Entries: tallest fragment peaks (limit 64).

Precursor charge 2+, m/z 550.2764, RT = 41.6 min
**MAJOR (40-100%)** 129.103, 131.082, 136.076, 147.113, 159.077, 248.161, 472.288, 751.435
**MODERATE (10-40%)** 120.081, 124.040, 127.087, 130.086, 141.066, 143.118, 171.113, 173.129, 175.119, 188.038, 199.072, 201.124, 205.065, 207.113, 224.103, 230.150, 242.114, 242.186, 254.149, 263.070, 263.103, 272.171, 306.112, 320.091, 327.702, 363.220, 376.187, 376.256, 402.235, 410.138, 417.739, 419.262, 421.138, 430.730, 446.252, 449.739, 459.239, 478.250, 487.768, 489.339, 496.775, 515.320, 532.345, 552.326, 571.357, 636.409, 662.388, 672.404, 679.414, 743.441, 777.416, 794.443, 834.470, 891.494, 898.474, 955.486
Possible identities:
- TGM[Oxidation]DFLK[Carbamyl]TK: weak, 60%
- [Carbamyl]-TGM[Oxidation]DFLKTK: very weak, 25%
Localization is not certain.
Taxon: Salpingoeca rosetta
Measured neutral mass: 1098.538 Da
Assigned peaks for the first candidate:
248.16	y2
129.10	y1-H2O
159.08	b2
147.11	y1
131.08	a2
419.26	y3
777.42	y6-NH3
794.44	y6
130.09	y1-NH3
532.35	y4
120.08	immonium F
230.15	y2-H2O
402.24	y3-NH3
679.41	y5
141.07	b2-H2O
662.39	y5-NH3
421.14	b4
515.32	y4-NH3
320.09	internal-GM[Oxidation]D
306.11	b3
410.14	internal-M[Oxidation]DF
376.19	internal-DFL
242.11	b3-CH4SO

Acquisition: Proteins were proteolysed with trypsin.